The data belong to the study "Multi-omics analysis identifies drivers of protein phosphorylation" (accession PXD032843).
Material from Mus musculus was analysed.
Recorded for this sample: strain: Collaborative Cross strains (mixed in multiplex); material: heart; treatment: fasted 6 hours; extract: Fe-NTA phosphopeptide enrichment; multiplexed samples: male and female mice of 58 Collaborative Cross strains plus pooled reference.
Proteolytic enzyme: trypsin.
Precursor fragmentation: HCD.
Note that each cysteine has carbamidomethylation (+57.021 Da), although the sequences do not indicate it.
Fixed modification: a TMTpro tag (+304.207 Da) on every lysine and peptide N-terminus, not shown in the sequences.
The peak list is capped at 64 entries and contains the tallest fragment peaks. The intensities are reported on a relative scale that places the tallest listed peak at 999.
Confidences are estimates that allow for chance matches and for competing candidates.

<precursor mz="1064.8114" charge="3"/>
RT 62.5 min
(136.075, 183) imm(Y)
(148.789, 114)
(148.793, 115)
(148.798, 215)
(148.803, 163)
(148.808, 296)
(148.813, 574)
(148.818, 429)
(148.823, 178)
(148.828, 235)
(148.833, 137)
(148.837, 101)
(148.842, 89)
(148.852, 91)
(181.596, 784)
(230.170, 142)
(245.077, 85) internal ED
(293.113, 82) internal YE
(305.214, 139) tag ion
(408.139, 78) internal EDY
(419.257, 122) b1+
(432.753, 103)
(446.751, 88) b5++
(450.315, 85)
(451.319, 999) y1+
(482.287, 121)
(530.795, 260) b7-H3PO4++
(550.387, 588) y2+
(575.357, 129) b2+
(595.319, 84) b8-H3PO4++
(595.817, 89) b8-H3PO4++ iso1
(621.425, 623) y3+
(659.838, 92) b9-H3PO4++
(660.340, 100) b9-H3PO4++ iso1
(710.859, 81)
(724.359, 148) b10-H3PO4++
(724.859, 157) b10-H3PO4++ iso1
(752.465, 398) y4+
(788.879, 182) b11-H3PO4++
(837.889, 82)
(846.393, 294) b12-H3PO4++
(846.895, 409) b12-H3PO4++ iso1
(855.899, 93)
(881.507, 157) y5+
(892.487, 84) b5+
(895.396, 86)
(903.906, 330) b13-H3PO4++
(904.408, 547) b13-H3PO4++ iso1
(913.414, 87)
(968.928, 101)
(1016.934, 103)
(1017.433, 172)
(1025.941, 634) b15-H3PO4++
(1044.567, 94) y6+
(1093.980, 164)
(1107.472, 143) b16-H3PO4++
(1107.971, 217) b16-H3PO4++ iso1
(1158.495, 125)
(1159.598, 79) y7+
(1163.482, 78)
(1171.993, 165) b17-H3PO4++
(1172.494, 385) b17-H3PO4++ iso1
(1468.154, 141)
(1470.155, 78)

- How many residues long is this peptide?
  Length: 21 residues.

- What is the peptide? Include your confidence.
  NRPGYVS[+79.9663]EEEEDDEDYEMAVK
Confidence in the match: very strong
Also possible: -